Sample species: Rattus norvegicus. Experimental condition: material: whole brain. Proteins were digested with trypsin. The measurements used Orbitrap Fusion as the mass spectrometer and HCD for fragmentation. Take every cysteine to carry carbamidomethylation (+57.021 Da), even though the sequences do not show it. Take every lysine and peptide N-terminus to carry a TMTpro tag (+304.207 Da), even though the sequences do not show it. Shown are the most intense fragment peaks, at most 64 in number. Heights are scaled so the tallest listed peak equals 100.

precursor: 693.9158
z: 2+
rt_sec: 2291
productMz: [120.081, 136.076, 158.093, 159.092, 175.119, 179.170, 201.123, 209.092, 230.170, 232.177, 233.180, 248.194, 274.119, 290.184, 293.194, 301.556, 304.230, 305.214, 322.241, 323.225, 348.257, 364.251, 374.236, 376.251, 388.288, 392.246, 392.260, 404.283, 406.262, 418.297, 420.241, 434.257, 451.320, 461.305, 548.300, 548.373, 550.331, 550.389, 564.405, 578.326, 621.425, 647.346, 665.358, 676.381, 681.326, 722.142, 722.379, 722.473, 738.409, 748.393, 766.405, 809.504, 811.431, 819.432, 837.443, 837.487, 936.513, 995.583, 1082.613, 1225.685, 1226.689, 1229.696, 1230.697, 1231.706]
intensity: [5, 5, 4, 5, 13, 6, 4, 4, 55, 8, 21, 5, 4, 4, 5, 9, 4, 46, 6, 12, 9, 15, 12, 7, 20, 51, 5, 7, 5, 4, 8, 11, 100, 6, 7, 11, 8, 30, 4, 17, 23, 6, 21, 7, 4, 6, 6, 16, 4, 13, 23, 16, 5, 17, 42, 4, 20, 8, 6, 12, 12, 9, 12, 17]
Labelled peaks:
451.320: y1
550.389: y2
621.425: y3
722.473: y4
809.504: y5
995.583: y6
392.246: b1
578.326: b2
665.358: b3
766.405: b4
837.443: b5
936.513: b6
647.346: b3-18
748.393: b4-18
819.432: b5-18
364.251: a1
550.331: a2
738.409: a4
274.119: internal WS
159.092: imm(W)
305.214: whole tag
Assignment: SWSTAVK [99%]
PTMs: only the fixed ones; Bond coverage: 6 of 6; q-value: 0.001; Taxon: Rattus norvegicus